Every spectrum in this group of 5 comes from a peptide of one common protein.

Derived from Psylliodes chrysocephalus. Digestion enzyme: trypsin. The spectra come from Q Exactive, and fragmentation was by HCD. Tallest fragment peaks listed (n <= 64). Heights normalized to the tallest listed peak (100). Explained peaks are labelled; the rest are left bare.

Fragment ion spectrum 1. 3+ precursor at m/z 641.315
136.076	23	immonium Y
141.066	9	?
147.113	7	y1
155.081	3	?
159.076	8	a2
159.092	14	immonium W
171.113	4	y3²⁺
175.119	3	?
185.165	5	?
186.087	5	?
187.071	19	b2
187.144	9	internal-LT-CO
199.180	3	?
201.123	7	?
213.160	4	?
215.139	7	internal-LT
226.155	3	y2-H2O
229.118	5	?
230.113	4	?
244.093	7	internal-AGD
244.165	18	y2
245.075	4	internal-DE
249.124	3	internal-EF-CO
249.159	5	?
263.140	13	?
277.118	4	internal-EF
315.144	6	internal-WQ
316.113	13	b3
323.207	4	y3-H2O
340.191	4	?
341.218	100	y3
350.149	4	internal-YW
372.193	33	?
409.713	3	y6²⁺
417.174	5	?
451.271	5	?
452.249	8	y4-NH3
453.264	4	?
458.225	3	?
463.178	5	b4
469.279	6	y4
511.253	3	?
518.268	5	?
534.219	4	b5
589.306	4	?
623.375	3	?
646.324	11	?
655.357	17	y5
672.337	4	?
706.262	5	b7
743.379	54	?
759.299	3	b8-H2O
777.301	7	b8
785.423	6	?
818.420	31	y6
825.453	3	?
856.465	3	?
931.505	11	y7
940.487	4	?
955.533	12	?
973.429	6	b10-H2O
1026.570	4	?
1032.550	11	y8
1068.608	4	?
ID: ADEFAGDALTLYWQPPK (0.99)

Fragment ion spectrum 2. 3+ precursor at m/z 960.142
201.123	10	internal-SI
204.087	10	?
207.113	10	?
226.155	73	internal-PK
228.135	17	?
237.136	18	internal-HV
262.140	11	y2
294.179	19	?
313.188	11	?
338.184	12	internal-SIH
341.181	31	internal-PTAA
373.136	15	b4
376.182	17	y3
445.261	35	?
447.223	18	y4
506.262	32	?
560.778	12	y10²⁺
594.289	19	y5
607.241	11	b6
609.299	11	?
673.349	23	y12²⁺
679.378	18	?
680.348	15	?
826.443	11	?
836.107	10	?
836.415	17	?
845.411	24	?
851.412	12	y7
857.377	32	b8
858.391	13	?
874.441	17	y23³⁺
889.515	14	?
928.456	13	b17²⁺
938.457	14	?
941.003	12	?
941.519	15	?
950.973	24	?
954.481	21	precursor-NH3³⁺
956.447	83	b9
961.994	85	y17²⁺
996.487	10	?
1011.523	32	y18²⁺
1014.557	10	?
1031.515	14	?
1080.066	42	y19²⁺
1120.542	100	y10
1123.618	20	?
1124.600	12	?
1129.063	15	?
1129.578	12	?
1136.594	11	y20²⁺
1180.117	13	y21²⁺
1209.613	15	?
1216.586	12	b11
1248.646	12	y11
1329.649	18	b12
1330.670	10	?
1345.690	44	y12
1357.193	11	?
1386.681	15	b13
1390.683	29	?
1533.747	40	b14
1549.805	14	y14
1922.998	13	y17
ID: AGEDFSIHVPYIGFPKPTAAWFANDK (0.99)

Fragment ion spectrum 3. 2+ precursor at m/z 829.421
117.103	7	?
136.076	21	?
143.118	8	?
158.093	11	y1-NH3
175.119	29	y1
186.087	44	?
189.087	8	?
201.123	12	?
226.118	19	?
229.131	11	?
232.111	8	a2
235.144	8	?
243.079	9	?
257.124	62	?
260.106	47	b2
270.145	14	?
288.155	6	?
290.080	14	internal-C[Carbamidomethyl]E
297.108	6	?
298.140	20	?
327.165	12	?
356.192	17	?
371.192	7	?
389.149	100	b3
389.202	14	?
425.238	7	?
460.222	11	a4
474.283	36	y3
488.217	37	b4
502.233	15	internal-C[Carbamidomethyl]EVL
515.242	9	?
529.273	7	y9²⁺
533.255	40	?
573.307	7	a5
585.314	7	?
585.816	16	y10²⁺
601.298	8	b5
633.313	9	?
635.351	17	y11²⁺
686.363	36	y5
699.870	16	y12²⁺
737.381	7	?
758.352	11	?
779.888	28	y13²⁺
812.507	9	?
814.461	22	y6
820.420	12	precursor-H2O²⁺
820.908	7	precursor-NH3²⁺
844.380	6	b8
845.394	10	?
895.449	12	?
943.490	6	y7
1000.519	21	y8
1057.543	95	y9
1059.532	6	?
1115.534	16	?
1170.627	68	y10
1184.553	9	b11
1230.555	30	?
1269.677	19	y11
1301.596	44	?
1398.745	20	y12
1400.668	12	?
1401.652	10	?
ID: VC[Carbamidomethyl]EVLGGEKPDWIR (0.99)

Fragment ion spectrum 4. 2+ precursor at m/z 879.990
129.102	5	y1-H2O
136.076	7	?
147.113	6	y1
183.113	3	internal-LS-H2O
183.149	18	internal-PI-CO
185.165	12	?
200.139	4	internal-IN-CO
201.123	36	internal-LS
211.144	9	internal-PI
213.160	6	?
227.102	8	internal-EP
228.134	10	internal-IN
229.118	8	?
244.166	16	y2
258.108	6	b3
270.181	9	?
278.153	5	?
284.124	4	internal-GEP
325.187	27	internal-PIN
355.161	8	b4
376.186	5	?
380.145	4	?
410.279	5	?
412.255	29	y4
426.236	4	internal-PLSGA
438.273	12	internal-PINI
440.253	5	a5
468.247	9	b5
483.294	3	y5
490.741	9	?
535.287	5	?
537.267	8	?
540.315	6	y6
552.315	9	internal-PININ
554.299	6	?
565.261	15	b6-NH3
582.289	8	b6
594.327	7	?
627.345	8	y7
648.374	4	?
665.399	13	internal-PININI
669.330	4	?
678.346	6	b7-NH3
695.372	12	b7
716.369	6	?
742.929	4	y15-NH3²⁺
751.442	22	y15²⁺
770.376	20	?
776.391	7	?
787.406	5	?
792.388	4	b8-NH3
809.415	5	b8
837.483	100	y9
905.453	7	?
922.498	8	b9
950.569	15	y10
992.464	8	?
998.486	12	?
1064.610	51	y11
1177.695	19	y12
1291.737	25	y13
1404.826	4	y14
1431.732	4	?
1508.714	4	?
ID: AGEPININIPLSGAPAPK (0.99)

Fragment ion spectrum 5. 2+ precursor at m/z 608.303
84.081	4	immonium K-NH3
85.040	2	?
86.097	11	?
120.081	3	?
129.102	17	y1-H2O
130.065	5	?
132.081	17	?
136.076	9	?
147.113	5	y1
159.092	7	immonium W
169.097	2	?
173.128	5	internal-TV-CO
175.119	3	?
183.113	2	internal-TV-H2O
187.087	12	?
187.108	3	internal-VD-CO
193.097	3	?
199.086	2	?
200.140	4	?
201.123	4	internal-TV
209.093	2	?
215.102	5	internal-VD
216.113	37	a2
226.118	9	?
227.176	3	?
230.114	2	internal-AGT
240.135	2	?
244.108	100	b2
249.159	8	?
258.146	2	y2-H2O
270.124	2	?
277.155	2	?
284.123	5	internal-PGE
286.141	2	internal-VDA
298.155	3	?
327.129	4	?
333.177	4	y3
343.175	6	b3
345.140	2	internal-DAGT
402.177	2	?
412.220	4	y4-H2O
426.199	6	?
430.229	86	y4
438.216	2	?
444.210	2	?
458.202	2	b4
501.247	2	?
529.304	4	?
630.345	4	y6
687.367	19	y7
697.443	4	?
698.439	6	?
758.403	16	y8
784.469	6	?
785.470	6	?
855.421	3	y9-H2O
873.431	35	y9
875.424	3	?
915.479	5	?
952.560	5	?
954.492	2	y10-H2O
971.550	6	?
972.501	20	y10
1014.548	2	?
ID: GWVDAGTVPGEK (0.99)

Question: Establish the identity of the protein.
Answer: non-specific serine/threonine protein kinase (PSYICH_LOCUS4557, A0A9P0CR31).